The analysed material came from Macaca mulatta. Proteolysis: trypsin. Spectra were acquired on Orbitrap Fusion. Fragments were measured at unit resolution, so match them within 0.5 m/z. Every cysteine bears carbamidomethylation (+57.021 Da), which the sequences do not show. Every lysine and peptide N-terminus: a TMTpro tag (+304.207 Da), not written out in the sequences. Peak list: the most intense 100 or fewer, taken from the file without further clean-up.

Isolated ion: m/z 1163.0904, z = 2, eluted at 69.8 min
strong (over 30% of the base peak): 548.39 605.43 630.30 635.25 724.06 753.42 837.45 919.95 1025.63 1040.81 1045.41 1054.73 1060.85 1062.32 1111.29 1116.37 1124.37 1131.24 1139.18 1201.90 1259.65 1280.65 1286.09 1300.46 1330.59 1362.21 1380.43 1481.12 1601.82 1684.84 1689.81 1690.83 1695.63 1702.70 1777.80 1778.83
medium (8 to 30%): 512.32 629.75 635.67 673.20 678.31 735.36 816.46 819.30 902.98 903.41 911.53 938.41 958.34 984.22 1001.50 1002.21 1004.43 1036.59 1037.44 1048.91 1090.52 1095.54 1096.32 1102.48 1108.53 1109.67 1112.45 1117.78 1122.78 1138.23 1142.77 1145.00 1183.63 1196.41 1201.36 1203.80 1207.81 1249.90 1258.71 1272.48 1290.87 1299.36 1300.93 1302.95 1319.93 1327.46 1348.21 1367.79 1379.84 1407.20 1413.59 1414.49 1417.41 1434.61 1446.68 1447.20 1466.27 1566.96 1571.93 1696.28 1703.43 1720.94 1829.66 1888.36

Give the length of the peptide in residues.
The peptide has 16 residues.

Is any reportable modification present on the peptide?
No, none to report.

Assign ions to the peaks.
y2 548.39; y3 605.43; y5 837.45; y6 938.41; y7 1025.63; y8 1124.37; y10 1280.65; y11 1367.79; y13 1690.83; y14 2+ 903.41; b3 635.25; b5 958.34; b6 1045.41; b7 1102.48; b8 1201.36; b9 1300.46; b13 1720.94; b14 1777.80; b8-H2O 1183.63; b14 iso1 1778.83

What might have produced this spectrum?
  SQDCYSGVVSTTMGPK: 99%

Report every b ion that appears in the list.
b3, b5, b6, b7, b8, b9, b13 and b14.

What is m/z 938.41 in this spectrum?
The ion observed at m/z 938.41 is y6. It represents the last 6 residues (TTMGPK), charge 1+.

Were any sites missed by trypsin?
No missed cleavages.